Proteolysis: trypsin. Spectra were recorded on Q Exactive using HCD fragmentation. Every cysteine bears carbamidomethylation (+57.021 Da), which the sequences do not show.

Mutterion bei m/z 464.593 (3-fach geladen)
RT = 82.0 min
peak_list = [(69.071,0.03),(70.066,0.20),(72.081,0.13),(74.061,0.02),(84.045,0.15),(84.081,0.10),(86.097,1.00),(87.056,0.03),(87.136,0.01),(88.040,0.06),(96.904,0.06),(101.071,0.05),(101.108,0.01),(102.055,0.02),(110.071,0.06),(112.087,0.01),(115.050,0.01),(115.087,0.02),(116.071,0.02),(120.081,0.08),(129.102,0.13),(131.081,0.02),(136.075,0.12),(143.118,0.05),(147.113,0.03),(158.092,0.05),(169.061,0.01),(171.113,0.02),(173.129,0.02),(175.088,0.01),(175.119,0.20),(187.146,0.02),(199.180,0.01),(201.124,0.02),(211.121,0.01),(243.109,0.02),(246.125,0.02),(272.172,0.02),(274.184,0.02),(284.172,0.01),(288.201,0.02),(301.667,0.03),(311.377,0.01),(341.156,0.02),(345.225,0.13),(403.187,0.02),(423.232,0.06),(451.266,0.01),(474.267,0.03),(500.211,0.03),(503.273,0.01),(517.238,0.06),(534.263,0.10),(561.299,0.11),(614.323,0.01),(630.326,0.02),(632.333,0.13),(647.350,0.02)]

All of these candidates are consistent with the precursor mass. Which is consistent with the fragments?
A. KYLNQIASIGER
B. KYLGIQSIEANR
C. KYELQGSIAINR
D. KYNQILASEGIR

KYNQILASEGIR (D).

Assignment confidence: 99%
Assignments:
m/z 86.10: imm L/I
m/z 175.12: y1
m/z 84.05: imm E-H2O
m/z 632.33: y6
m/z 345.23: y3
m/z 136.08: imm Y
m/z 561.30: y5
m/z 534.26: b4
m/z 84.08: imm K-NH3
m/z 517.24: b4-NH3
m/z 143.12: GI-CO internal
m/z 101.07: imm Q
m/z 158.09: y1-NH3
m/z 87.06: imm N
m/z 474.27: y4
m/z 102.06: imm E
m/z 288.20: y2
m/z 630.33: b5-NH3
m/z 171.11: GI internal
m/z 243.11: NQ internal
m/z 647.35: b5
m/z 101.11: a1
m/z 614.32: y6-H2O
m/z 112.09: imm R-NH3